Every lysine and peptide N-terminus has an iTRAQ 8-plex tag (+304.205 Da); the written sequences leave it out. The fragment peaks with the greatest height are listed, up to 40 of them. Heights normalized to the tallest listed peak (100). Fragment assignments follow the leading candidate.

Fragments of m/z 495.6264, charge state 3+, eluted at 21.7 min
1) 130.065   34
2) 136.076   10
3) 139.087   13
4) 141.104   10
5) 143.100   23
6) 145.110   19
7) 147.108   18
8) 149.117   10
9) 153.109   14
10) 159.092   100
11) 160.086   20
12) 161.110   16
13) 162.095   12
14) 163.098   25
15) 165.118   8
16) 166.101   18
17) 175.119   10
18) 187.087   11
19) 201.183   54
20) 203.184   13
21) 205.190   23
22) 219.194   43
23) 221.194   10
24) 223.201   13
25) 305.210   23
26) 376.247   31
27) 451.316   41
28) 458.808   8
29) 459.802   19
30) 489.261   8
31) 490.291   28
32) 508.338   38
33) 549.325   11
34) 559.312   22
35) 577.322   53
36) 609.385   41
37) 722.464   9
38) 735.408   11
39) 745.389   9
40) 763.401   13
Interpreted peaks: 451.316 (y1), 508.338 (y2), 609.385 (y3), 722.464 (y4), 376.247 (b1), 490.291 (b2), 577.322 (b3), 763.401 (b4), 559.312 (b3-H2O), 745.389 (b4-H2O), 549.325 (a3), 735.408 (a4), 159.092 (immonium W), 305.210 (tag ion)
Proposed peptide: ANSWLTGK
Match probability: 99%
Close rivals: nothing close
Chemical formula: C53[13C]14H109N17[15N]2O18 | Calculated monoisotopic mass: 1483.8608 Da | Precursor mass error: -2.3 ppm | Explained intensity: 48% | Bonds covered: 7 of 7 | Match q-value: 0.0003 | Observed mass: 1483.857 Da

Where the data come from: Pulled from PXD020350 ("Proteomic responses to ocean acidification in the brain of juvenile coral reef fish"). Organism(s): Acanthochromis polyacanthus. The sample: material: whole brain; time: juvenile, 5 weeks old; extract: protein, tryptic peptides, SCX fractionated; mixed channels: control and elevated CO2 (short-term, long-term, inter-generational) for sensitive and tolerant parental phenotypes. Digestion was done with trypsin. Instrument used: Q Exactive HF.